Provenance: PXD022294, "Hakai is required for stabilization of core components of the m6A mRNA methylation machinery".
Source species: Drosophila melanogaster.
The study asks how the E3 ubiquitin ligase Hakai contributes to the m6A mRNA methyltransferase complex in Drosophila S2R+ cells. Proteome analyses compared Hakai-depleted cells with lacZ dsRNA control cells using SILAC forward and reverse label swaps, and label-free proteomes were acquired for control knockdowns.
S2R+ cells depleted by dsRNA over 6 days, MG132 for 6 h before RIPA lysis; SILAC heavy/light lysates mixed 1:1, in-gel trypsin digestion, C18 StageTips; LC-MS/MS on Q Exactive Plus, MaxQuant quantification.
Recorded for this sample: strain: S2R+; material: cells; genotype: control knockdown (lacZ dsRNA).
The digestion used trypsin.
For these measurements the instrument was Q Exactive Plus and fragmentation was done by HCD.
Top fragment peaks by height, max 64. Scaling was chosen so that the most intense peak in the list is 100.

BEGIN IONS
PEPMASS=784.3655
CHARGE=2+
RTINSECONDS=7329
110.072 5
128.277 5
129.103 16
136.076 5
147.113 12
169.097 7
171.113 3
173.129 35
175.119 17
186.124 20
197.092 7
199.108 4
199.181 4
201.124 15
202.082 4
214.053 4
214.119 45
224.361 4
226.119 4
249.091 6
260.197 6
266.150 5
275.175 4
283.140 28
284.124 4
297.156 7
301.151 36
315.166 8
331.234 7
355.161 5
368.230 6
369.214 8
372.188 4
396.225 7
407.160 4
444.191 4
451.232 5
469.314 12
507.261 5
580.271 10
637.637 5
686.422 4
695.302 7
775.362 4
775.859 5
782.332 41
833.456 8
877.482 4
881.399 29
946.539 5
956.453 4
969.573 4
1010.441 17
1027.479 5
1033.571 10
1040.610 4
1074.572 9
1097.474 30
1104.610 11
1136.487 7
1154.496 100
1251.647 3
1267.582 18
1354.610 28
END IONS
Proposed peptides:
1. VNSLGSEVSDEFER 0.99
Modified residues: none; Formula: C65H102N18O27; Calculated monoisotopic mass: 1566.7162 Da; Mass error: +0.2 ppm; Matched intensity: 72%; Cleavages seen: 11 of 13; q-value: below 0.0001; Source protein: Trifunctional enzyme subunit alpha, mitochondrial (Mtpalpha, Q9V397); Taxon: Drosophila melanogaster; Precursor neutral mass: 1566.716 Da; Residues the ladder does not order: V1-N2, F12-E13
Fragment assignments: internal LG (171.113), internal SL-28 (173.129), y1 (175.119), a2 (186.124), b2-17 (197.092), internal SL (201.124), internal NS (202.082), b2 (214.119), b3-18 (283.140), b3-17 (284.124), internal NSL-18 (297.156), b3 (301.151), internal NSL (315.166), internal NSLG (372.188), b4-18 (396.225), y3 (451.232), y4 (580.271), y5 (695.302), precursor-18(2+) (775.362), precursor-17(2+) (775.859), y6 (782.332), y7 (881.399), y8 (1010.441), y9 (1097.474), y10-18 (1136.487), y10 (1154.496), y11 (1267.582), y12 (1354.610)